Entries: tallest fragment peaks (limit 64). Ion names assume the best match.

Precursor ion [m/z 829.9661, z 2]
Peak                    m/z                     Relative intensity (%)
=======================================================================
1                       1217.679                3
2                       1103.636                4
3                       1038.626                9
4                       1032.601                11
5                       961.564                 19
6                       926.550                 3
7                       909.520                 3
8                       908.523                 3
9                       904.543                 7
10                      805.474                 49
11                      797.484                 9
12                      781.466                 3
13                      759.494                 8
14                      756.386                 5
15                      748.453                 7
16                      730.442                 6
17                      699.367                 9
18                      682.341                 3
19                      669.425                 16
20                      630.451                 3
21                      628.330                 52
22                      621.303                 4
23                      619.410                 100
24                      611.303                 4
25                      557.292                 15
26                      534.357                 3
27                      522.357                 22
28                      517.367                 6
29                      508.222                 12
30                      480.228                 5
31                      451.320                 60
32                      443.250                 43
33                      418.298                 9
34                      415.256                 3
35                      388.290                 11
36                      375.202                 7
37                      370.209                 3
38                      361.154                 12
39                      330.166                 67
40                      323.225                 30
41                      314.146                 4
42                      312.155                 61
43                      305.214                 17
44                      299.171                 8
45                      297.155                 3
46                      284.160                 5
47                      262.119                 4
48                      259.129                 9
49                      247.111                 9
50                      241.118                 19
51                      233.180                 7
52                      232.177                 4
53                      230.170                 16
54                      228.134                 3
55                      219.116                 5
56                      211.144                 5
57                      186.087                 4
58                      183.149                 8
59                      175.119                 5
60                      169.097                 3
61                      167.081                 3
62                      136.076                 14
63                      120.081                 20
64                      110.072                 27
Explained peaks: y1 +K(+304.21) at 451.32; y2 +A at 522.36; y3 +F at 669.43; y4 +Q at 797.48; y6 +LQ at 1038.63; b2 +M(+15.99)V at 247.11; b3 +N at 361.15; b4 +F at 508.22; b5 +L at 621.30; y5-NH3 at 908.52; b3-CH4SO at 297.16; a2 at 219.12; a4 at 480.23; F immonium at 120.08; whole tag at 305.21; y5-NH3 13C at 909.52
Call: M(+15.99)VNFLLQQFAK(+304.21), 99%
PTMs: oxidation on M1 and a TMTpro tag on K11 | Elemental formula: C71[13C]7H124N16[15N]2O19S | Calculated mass: 1657.9186 Da | Precursor error: -0.6 ppm | Backbone bonds with an ion: 8 of 10 | Order taken from the database: M1-V2, L6-Q7

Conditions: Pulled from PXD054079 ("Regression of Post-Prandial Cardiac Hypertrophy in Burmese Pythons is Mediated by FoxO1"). The sample was sourced from Python bivittatus. Recorded for this sample: material: heart ventricle tissue; mixed: pooled feeding timepoints (TMT multiplex). Digest: trypsin. These spectra were measured on Q Exactive HF-X. Multiply charged fragments may be listed at their singly charged m/z, since the data were charge-deconvoluted.